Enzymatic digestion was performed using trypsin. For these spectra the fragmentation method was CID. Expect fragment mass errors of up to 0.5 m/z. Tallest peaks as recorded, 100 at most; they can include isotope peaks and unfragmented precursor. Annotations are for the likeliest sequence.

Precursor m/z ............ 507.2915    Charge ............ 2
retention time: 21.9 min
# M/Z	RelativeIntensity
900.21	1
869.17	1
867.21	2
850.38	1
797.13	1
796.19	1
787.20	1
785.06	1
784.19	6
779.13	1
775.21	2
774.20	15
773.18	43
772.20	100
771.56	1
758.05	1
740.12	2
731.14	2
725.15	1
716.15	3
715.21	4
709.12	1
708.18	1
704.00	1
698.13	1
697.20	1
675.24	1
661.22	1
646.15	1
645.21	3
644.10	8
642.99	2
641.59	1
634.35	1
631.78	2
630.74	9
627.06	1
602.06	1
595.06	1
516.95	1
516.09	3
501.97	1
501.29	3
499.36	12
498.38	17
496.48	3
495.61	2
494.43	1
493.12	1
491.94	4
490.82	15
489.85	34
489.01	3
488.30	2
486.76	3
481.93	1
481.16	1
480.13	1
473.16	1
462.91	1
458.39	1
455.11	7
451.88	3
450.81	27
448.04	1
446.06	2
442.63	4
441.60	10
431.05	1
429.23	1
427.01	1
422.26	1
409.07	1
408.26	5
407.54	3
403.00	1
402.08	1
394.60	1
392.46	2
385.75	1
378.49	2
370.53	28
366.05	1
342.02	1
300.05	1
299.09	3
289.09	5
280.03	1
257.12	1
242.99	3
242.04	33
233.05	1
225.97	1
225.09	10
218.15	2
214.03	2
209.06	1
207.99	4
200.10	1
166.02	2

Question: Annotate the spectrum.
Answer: {"218.15": "y2", "289.09": "y3", "516.09": "y5", "644.10": "y6", "715.21": "y7", "772.20": "y8", "450.81": "y9^2+", "242.04": "b2", "299.09": "b3", "225.09": "b2-NH3", "498.38": "parent-H2O^2+", "516.95": "y5 M+1", "645.21": "y6 M+1", "773.18": "y8 M+1"}

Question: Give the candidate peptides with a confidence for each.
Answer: IQGAQNIAAK
Estimated probability: 99%

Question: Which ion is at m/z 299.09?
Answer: It is b3 at m/z 299.09: the first 3 residues (IQG), charge 1+.

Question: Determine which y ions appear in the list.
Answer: y2, y3, y5, y6, y7, y8 and y9.